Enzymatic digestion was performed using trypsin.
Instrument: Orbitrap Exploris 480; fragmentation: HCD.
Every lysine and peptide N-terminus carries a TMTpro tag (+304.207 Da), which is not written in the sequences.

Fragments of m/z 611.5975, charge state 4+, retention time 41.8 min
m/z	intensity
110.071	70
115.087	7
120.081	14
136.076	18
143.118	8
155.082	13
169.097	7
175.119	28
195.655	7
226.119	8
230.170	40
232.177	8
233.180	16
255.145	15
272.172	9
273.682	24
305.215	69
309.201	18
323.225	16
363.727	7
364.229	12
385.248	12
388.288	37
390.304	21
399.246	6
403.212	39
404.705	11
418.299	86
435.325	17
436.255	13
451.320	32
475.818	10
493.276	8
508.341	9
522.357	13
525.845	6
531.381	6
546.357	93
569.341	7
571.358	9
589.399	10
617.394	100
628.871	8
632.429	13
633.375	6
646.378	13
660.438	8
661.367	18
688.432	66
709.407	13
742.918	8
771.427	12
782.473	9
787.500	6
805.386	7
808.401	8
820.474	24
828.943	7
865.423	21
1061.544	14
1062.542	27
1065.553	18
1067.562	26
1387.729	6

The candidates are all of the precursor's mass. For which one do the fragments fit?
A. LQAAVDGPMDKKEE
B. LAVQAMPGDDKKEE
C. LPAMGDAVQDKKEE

A, which is LQAAVDGPMDKKEE.

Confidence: 99%
Peak identities: 305.22: tag ion, 390.30: a1, 418.30: b1, 546.36: b2, 571.36: y4++, 589.40: a3, 617.39: b3, 628.87: y5++, 660.44: a4, 688.43: b4, 709.41: y3, 742.92: y7++, 771.43: y8++, 787.50: b5, 828.94: y9++